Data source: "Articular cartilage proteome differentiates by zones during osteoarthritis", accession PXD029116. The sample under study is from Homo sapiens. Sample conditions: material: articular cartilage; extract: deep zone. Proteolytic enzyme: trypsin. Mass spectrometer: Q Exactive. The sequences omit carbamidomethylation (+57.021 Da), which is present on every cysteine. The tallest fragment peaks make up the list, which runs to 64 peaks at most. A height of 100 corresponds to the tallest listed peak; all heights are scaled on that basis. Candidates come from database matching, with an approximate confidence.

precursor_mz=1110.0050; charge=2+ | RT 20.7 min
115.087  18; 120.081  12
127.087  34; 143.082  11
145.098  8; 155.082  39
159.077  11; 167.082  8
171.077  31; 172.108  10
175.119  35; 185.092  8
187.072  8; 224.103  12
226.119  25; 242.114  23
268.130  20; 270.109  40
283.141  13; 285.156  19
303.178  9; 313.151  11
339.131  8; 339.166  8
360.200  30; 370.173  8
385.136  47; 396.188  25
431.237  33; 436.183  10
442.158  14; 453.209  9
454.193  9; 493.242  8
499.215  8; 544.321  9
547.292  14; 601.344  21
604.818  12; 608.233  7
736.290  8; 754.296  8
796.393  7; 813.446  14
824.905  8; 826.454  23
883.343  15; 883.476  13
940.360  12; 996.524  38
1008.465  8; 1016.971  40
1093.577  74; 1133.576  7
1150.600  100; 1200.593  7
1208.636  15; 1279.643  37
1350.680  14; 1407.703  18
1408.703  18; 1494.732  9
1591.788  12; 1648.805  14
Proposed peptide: GEPGDDGPSGAEGPP[Oxidation]GPQGLAGQR
Estimated probability: 90%
Modified residues: oxidation on P15
Chemical formula: C90H139N29O37
Matched intensity: 83%
Bond coverage: 18 of 23
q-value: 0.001
Annotated peaks: 1150.60: y12, 1093.58: y11, 385.14: PGDD internal, 270.11: PGD internal, 1016.97: y22^2+, 155.08: PG internal, 996.52: y10, 1279.64: y13, 175.12: y1, 127.09: PG-28 internal, 431.24: y4, 171.08: P[Oxidation]G internal, 360.20: y3, 226.12: PQ internal, 396.19: P[Oxidation]GPQ internal, 826.45: y8, 242.11: GPS internal, 601.34: y6, 268.13: GPP[Oxidation] internal, 1408.70: y15 13C, 1407.70: y15, 1648.81: y18, 1350.68: y14, 442.16: PGDDG internal, 283.14: GPQ internal, 883.48: y9, 224.10: GPS-18 internal, 1591.79: y17, 940.36: b11, 313.15: PSGA internal, 143.08: P[Oxidation]G-28 internal, 159.08: a2, 544.32: y5, 1494.73: y16, 453.21: P[Oxidation]GPQG internal, 303.18: y2, 1008.47: y22-17^2+, 499.22: PSGAEG internal, 167.08: PS-18 internal, 187.07: b2, 824.91: y18^2+, 493.24: PP[Oxidation]GPQ internal, 185.09: PS internal, 796.39: y17^2+, 1133.58: y12-17